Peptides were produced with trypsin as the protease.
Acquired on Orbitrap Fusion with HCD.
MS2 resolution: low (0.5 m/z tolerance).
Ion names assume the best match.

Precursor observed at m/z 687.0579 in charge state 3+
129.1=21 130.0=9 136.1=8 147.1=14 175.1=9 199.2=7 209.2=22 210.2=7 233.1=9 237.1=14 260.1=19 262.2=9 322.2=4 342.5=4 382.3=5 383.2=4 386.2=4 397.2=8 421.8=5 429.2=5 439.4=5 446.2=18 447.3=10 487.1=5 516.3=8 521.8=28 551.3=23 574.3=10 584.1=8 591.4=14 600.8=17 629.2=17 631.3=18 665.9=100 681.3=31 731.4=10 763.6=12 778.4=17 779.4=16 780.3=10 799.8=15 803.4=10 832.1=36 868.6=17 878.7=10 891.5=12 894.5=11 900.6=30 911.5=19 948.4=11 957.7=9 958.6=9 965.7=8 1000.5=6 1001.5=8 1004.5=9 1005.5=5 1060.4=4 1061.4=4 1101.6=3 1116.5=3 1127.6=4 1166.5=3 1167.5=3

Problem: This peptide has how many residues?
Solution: It has 17 residues.

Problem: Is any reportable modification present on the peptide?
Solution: Yes, namely oxidation on M1.

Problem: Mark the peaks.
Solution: 129.1 y1-H2O; 147.1 y1; 199.2 y3^2; 260.1 y2; 386.2 b3-NH3; 397.2 y3; 516.3 b4; 551.3 y9^2; 629.2 b11^2; 681.3 precursor-H2O^3; 763.6 b13^2 or y13-H2O^2; 803.4 y6; 832.1 b14^2; 878.7 y15^2; 891.5 b15-H2O^2; 900.6 b15^2; 958.6 b8; 1101.6 y9

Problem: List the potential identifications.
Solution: M[+15.9949]RVLVVEDNALLRHHLK
Certainty: 98%
Next best: none